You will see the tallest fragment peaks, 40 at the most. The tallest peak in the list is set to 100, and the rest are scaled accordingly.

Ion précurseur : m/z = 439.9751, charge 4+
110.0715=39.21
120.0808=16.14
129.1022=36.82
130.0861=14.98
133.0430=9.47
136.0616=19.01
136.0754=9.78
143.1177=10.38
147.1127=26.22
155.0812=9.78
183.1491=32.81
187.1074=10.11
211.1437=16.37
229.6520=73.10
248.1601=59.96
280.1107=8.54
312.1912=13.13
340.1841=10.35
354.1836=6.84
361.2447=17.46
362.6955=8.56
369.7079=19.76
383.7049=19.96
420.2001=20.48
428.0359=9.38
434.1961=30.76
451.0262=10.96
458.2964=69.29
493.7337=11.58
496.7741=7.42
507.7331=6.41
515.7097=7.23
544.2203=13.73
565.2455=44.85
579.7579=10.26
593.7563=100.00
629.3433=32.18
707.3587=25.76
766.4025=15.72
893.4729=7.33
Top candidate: VANREHC[+57.0215]FDGIPITK, almost certain, 99%
PTMs: carbamidomethylation on C7 | Chemical formula: C76H121N23O23S | Calculated monoisotopic mass: 1755.8726 Da | Explained intensity: 71% | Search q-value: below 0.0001 | Taxon: Homo sapiens | Order taken from the database: V1-H6
Marked peaks:
110.0715=39.21 imm H
120.0808=16.14 imm F
129.1022=36.82 y1-H2O
130.0861=14.98 y1-NH3
133.0430=9.47 imm C(cam)
136.0616=19.01 unassigned
136.0754=9.78 unassigned
143.1177=10.38 a2
147.1127=26.22 y1
155.0812=9.78 unassigned
183.1491=32.81 int(IP-CO)
187.1074=10.11 unassigned
211.1437=16.37 int(IP)
229.6520=73.10 y4(2+)
248.1601=59.96 y2
280.1107=8.54 unassigned
312.1912=13.13 int(PIT)
340.1841=10.35 unassigned
354.1836=6.84 b6(2+)
361.2447=17.46 y3
362.6955=8.56 unassigned
369.7079=19.76 unassigned
383.7049=19.96 unassigned
420.2001=20.48 unassigned
428.0359=9.38 unassigned
434.1961=30.76 b7(2+)
451.0262=10.96 unassigned
458.2964=69.29 y4
493.7337=11.58 unassigned
496.7741=7.42 unassigned
507.7331=6.41 b8(2+)
515.7097=7.23 unassigned
544.2203=13.73 unassigned
565.2455=44.85 b9(2+)
579.7579=10.26 unassigned
593.7563=100.00 b10(2+)
629.3433=32.18 unassigned
707.3587=25.76 b6
766.4025=15.72 unassigned
893.4729=7.33 unassigned

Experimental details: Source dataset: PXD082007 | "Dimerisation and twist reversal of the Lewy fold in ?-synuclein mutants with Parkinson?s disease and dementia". The sample was prepared from Homo sapiens. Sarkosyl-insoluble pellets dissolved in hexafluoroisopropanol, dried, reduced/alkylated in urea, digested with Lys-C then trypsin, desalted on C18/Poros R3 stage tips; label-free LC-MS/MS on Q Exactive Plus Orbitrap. Sample conditions: material: brain; extract: sarkosyl-insoluble fraction; clinical group: Parkinson's disease; method: label-free LC-MS/MS, Q Exactive Plus. The protease here was trypsin. Fragmentation type: HCD.